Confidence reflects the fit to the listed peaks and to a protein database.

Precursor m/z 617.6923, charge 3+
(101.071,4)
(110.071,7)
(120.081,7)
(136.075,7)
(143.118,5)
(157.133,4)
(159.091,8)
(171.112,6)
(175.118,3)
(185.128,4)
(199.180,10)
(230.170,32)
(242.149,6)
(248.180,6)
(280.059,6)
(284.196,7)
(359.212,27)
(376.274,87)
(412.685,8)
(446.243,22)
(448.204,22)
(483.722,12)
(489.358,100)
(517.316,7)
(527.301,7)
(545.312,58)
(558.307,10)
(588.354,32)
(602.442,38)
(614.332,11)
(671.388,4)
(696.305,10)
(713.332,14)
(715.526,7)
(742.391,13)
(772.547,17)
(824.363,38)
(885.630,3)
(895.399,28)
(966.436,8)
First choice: [TMT6plex]-ESVC[Trioxidation]QAALGLILK[TMT6plex] (prob. 90%)
Chemical formula: C75[13C]8H145N17[15N]2O25S
Theoretical neutral mass: 1850.0589 Da
Error: -2.1 ppm
Explained intensity: 76%
Bonds covered: 12 of 12
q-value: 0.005
Taxon: Mus musculus
Observed mass: 1850.055 Da
Matched peaks:
101.071	imm Q
143.118	LG-CO internal
157.133	AL-CO internal
171.112	LG internal
185.128	AL internal
230.170	cleaved tag
242.149	ALG internal
280.059	C[Trioxidation]Q internal
284.196	LGL internal
359.212	b1
376.274	y1
446.243	b2
489.358	y2
517.316	a3
527.301	b3-H2O
545.312	b3
602.442	y3
696.305	b4
715.526	y4
772.547	y5
824.363	b5
885.630	y6
895.399	b6
966.436	b7

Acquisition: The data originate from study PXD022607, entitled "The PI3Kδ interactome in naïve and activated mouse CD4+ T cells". The analysed material came from Mus musculus. Conditions of this sample: material: CD4+ T cell blasts; extract: streptavidin affinity purification; mixed: p110δ-AviTag vs control pull-down, unstimulated vs TCR-stimulated. The peptides come from proteins digested with trypsin. Spectra from Q Exactive Plus, fragmentation method HCD.